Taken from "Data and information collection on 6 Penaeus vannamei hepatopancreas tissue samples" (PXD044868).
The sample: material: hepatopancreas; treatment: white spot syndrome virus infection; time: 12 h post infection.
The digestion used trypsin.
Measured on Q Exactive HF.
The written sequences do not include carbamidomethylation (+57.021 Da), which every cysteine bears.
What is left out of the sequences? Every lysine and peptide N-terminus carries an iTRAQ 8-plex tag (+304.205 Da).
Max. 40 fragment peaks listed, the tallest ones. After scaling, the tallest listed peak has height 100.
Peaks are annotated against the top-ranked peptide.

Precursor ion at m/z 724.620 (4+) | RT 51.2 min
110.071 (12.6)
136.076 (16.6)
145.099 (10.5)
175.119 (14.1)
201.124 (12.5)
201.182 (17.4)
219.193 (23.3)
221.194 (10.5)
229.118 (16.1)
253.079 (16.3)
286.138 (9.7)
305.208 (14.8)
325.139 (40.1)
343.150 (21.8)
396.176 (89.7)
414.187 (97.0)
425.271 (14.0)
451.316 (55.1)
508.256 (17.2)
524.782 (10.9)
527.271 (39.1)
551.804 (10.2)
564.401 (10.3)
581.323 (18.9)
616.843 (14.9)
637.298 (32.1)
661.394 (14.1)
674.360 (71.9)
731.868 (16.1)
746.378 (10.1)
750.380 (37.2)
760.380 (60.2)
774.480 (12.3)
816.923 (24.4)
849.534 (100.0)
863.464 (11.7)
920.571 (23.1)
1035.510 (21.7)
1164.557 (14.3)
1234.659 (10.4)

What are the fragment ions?
175.119 = y1 | 508.256 = y4 | 637.298 = y5 | 750.380 = y6 | 863.464 = y7 | 1035.510 = y9 | 1164.557 = y10 | 524.782 = b6++ | 581.323 = b7++ | 616.843 = b8++ | 674.360 = b9++ | 731.868 = b10++ | 760.380 = b11++ | 816.923 = b12++ | 286.138 = N[Deamidated]GI internal

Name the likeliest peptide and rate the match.
LREDETIADN[Deamidated]GIVEGDIIEMTTR
Conf.: 0.98
Close rivals: none